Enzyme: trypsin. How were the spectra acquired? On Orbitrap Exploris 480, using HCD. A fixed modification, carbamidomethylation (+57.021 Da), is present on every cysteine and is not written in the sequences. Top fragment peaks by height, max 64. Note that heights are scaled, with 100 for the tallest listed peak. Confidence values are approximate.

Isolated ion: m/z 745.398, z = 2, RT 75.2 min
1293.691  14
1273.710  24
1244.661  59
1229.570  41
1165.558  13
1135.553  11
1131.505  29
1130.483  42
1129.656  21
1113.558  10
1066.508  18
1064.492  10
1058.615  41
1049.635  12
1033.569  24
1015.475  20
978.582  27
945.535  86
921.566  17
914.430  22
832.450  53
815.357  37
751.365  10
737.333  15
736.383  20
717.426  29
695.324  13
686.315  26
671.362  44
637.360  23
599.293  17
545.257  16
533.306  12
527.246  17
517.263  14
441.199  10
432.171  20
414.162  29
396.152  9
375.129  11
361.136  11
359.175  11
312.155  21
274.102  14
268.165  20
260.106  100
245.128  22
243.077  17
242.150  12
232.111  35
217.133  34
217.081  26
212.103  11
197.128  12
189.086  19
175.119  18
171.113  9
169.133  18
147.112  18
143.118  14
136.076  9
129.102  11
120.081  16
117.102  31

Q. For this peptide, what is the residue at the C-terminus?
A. Lysine, written K.

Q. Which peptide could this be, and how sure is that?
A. SEGSAILDAIRTEK (high, 99%)

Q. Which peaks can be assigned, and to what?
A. 129.102: y1-H2O+, 147.112: y1+, 189.086: a2+, 217.081: b2+, 274.102: b3+, 361.136: b4+, 414.162: b5-H2O+, 432.171: b5+, 517.263: a6+, 527.246: b6-H2O+, 533.306: y4+, 545.257: b6+, 637.360: y12++, 717.426: y6+, 736.383: parent-H2O++, 832.450: y7+, 945.535: y8+, 1058.615: y9+, 1129.656: y10+, 1273.710: y12+
Another precursor seems to contribute: VCVDTVESGFM[Oxidation]TK (2+, m/z 744.84): 260.106: b2+, 359.175: b3+, 686.315: y6+, 815.357: y7+, 914.430: y8+, 1015.475: y9+, 1229.570: y11+